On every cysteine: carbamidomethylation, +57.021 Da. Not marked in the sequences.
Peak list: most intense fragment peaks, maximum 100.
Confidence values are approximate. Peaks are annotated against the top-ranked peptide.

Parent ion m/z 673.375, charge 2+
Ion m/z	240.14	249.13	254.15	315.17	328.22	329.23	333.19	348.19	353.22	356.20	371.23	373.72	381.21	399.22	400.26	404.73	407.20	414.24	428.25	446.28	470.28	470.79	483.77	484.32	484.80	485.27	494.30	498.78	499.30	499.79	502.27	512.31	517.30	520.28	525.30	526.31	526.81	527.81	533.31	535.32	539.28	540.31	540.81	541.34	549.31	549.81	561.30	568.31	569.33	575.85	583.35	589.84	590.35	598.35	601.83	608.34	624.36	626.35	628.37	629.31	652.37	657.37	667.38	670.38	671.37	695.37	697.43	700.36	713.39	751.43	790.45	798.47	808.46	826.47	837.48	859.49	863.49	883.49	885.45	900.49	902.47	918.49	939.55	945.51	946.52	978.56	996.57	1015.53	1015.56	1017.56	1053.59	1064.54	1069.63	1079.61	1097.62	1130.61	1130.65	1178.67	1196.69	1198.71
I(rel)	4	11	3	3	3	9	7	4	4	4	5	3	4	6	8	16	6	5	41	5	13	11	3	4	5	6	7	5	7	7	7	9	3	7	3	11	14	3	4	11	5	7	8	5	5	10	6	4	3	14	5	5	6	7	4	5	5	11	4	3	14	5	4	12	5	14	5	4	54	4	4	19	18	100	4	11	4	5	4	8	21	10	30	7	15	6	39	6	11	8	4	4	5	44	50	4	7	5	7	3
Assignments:
ion	m/z
y(2)	249.13
y(4)	407.20
y(5)	520.28
y(9)	918.49
b(3)	315.17
b(4)	428.25
b(5)	525.30
b(6)	626.35
b(7)	713.39
b(8)	826.47
b(9)	939.55
b(9)^2	470.28
b(10)	996.57
b(10)^2	498.78
b(11)	1097.62
b(11)^2	549.31
b(12)	1196.69
y(5)-H2O	502.27
y(9)-H2O	900.49
b(6)-H2O	608.34
b(7)-H2O	695.37
b(7)-H2O^2	348.19
b(8)-H2O	808.46
b(8)-H2O^2	404.73
b(10)-H2O	978.56
b(11)-H2O	1079.61
b(11)-H2O^2	540.31
b(12)-H2O	1178.67
b(12)-H2O^2	589.84
a(6)	598.35
a(8)	798.47
a(11)	1069.63
internal IPTS	399.22
internal PTSIL	512.31
internal PTSILG	569.33
b(11)-H2O^2 isotope	540.81
b(12)-H2O^2 isotope	590.35
Ranked matches:
1. KGEIPTSILGTVM (confidence 0.70)
2. KGEIPTSLLGTVM (confidence 0.30)
Leucine and isoleucine cannot be told apart here.
Observed mass: 1344.735 Da

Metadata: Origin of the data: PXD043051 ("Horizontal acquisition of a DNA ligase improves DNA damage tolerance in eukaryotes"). The sample was taken from Adineta vaga. Experimental condition: material: whole animal soluble protein extract. Proteins were proteolysed with trypsin. These spectra were measured on timsTOF Pro.